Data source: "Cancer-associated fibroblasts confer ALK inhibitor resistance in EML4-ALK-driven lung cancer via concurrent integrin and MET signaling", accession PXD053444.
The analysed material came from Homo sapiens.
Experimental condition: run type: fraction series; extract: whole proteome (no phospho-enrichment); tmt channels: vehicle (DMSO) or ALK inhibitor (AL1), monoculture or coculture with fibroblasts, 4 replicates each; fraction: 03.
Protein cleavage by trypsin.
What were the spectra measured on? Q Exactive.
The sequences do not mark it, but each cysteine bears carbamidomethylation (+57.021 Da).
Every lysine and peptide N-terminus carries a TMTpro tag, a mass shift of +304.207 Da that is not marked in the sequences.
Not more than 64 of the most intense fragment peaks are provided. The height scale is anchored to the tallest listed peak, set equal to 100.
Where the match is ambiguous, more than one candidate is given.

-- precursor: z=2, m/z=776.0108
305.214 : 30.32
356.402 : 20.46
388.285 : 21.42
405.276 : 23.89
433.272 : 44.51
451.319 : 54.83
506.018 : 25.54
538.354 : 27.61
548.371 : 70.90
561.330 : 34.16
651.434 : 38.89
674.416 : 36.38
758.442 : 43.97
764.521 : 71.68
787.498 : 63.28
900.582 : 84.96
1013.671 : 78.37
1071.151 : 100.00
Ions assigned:
y1 +K: 451.319
y2 +S: 538.354
y3 +I: 651.434
y4 +L: 764.521
b1 +Q: 433.272
b2 +Q: 561.330
b3 +L: 674.416
b4 +L: 787.498
b5 +L: 900.582
b6 +I: 1013.671
a1: 405.276
cleaved tag: 305.214
Shortlist:
1) QQLLLISK | 95%
Modifications: only the fixed ones
Monoisotopic mass: 1550.0053 Da
Precursor error: +1.2 ppm
Taxon: Homo sapiens